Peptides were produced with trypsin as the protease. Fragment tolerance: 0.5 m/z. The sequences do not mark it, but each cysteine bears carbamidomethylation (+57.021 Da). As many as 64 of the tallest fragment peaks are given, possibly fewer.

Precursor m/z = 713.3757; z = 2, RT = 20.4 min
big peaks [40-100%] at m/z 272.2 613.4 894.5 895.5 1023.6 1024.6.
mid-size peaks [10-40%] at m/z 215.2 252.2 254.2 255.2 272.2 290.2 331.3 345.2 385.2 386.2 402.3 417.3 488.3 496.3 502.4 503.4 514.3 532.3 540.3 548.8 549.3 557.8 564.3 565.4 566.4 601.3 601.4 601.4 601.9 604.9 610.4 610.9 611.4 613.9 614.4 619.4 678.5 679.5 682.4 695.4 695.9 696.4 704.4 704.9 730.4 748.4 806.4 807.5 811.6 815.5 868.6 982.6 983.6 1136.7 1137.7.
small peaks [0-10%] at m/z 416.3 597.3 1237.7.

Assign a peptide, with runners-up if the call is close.
  STTLESELYAIAK (confidence 99%)

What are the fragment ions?
894.5,y8
1023.6,y9
272.2,b3-H2O
895.5,y8 iso1
402.3,y4
678.5,y6
565.4,y5
807.5,y7
532.3,b5
385.2,b4-H2O or y4-NH3
290.2,b3
679.5,y6 iso1
619.4,b6
331.3,y3
514.3,b5-H2O
1136.7,y10
704.4,prec-H2O 2+
566.4,y5 iso1
601.4,b6-H2O
748.4,b7
1137.7,y10 iso1
730.4,b7-H2O
1237.7,y11

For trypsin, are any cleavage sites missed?
No, none.

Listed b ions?
b3, b5, b6 and b7.

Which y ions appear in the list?
y3, y4, y5, y6, y7, y8, y9, y10 and y11.